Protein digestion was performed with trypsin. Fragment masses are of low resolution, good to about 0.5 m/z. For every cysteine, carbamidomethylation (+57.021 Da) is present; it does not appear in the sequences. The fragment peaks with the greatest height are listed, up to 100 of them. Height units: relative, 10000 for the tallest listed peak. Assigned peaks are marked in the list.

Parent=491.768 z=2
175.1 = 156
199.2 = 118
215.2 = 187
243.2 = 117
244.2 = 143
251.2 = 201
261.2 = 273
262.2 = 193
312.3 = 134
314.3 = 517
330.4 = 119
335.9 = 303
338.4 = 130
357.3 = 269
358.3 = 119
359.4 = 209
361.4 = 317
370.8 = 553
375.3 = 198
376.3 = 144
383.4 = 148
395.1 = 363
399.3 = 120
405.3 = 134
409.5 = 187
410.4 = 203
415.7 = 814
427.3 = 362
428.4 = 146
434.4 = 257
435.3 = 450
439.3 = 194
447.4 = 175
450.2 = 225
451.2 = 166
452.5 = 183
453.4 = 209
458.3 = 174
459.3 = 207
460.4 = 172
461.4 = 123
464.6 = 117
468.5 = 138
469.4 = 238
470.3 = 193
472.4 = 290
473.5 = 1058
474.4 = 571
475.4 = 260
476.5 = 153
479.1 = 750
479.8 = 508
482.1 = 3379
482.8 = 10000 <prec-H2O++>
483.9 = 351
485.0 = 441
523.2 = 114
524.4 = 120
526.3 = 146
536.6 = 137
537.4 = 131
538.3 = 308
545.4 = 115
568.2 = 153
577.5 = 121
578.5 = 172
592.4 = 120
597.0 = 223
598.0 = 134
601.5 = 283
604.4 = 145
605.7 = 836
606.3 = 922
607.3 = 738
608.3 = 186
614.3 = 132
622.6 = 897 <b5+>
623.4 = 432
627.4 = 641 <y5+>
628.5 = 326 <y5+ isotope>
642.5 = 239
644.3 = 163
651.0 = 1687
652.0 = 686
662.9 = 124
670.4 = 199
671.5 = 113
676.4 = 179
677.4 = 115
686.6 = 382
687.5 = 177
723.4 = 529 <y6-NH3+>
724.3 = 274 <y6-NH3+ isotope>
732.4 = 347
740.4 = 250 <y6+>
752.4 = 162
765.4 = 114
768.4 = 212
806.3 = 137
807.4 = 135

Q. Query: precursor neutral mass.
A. In daltons, 981.521, from (m/z − 1.00728) × 2.

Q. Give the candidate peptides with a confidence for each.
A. ELLHEVSR
Reliability: good, 95%
Other contenders: none